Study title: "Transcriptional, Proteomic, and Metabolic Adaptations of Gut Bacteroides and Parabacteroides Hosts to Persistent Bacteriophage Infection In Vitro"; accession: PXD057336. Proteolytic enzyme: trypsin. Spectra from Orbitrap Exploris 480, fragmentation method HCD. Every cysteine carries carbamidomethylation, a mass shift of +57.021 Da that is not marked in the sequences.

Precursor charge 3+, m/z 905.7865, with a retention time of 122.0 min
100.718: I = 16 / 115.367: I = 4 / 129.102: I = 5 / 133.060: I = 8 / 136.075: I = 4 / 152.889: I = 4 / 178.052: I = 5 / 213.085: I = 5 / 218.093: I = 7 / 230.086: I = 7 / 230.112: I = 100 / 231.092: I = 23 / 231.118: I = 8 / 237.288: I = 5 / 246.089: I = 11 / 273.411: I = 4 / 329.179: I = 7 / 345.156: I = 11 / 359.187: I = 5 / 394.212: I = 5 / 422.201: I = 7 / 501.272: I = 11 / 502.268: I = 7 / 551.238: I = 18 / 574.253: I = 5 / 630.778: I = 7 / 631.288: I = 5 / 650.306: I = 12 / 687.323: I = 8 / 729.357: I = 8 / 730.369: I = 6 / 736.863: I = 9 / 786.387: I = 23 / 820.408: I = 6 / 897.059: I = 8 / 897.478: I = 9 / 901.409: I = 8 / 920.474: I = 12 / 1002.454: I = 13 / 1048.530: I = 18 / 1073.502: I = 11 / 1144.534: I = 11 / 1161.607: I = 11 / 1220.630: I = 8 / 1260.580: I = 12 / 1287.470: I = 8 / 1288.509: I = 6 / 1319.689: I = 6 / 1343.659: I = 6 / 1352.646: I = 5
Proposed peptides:
1) NMVTGAAQMDGAIIVVAATDGPMPQTR (0.90)
Modifications: none; Monoisotopic mass: 2714.3190 Da; Precursor error: +6.9 ppm; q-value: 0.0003; Order not fixed by the main ion series: N1-M2, T4-A6, A7-I13, I14-V16, P22-M23, P24-R27
Explained peaks:
501.272 → y4
729.357 → y6
786.387 → y7
901.409 → y8
1002.454 → y9
1073.502 → y10
1144.534 → y11
246.089 → b2
345.156 → b3
574.253 → b6
1260.580 → b13
897.478 → y18-H2O²⁺
218.093 → a2
230.112 → internal TGA
329.179 → internal VTGA
231.118 → internal TGA 13C